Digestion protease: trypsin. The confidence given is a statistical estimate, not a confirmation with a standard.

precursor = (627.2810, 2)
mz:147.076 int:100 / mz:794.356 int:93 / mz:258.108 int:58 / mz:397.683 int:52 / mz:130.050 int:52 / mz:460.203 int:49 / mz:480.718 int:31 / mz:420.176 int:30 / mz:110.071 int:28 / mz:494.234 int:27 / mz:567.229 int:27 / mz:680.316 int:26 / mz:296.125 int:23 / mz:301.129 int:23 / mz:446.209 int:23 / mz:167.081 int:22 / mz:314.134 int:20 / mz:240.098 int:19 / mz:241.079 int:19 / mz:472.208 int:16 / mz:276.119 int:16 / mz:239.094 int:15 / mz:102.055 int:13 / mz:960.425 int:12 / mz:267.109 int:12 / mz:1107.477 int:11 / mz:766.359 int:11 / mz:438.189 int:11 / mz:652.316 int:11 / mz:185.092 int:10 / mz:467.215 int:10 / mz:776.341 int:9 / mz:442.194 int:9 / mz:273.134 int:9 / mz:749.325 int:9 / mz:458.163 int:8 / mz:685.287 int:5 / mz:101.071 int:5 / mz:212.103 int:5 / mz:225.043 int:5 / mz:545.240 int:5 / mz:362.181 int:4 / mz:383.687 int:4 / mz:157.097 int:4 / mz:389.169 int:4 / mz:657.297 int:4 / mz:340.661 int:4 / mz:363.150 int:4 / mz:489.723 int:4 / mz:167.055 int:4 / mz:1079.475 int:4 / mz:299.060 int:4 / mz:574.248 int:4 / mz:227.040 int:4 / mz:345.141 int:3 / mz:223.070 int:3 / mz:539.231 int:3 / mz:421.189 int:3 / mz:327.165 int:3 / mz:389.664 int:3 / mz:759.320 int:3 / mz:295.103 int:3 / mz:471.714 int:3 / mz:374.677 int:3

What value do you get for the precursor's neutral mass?
The m/z less the proton mass (1.00728), all multiplied by 2, is 1252.547 Da.

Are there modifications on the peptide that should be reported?
No modifications to list.

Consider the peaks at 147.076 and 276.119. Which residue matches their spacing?
The distance between the peaks is 129.043, which fits the residue mass of glutamate (E), 129.043.

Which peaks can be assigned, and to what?
147.076: y1+ +Q, 276.119: y2+ +E, 363.150: y3+ +S, 460.203: y4+ +P, 574.248: y5+ +N, 301.129: b2+ +HY, 438.189: b3+ +H, 567.229: b4+ +E, 680.316: b5+ +L, 340.661: b5++, 794.356: b6+ +N, 397.683: b6++, 446.209: b7++ +P, 489.723: b8++ +S, 1107.477: b9+ +E, 130.050: y1-NH3+, 258.108: y2-H2O+, 345.141: y3-H2O+, 442.194: y4-H2O+, 420.176: b3-H2O+, 776.341: b6-H2O+, 389.169: b6-NH3++, 960.425: b8-H2O+, 480.718: b8-H2O++, 545.240: b9-H2O++, 273.134: a2+, 652.316: a5+, 766.359: a6+, 157.097: internal PS-CO, 167.081: internal PS-H2O, 185.092: internal PS, 212.103: internal NP, 267.109: internal HE, 296.125: internal PSE-H2O, 314.134: internal PSE, 494.234: internal HELN, 101.071: immonium Q, 102.055: immonium E, 110.071: immonium H

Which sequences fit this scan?
HYHELNPSEQ
Confidence: 0.99
Close rivals: none

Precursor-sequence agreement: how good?
The theoretical m/z is 627.2809, which gives an error of +0.1 ppm.

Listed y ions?
y1, y2, y3, y4 and y5.

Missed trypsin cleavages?
Count: 0.